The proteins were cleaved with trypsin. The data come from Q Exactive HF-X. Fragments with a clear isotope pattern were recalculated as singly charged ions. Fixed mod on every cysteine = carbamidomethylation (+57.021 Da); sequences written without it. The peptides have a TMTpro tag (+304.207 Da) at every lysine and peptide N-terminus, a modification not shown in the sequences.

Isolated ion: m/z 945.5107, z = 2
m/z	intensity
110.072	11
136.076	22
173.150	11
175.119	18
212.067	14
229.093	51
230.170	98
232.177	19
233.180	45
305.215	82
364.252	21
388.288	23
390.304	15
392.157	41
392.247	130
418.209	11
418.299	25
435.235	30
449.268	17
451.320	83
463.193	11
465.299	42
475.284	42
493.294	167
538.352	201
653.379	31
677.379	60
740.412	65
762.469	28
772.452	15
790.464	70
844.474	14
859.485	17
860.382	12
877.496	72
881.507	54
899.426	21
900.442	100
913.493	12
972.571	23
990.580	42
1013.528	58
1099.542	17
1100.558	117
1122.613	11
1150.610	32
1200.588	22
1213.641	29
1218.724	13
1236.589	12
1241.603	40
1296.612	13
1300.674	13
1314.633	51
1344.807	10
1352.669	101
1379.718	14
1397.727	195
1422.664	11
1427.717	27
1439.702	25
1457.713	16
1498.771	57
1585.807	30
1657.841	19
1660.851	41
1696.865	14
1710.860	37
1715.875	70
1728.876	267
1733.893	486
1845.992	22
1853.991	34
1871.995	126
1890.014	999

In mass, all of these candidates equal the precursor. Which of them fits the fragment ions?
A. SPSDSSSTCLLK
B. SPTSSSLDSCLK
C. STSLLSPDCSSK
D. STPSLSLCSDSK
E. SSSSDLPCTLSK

Answer: D
Series b and y, matched ions: 4 for A, 7 for B, 10 for C, 20 for D and 6 for E.

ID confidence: 0.99
Interpreted peaks:
y1: 451.32
y2: 538.35
y3: 653.38
y4: 740.41
y5: 900.44
y6: 1013.53
y7: 1100.56
y8: 1213.64
y9: 1300.67
y10: 1397.73
y11: 1498.77
b1: 392.25
b2: 493.29
b4: 677.38
b5: 790.46
b6: 877.50
b7: 990.58
b8: 1150.61
b10: 1352.67
b11: 1439.70
y10-H2O: 1379.72
b2-H2O: 475.28
b5-H2O: 772.45
b6-H2O: 859.49
b7-H2O: 972.57
a1: 364.25
a2: 465.30
a5: 762.47
a8: 1122.61
precursor: 1890.01
cleaved tag: 305.22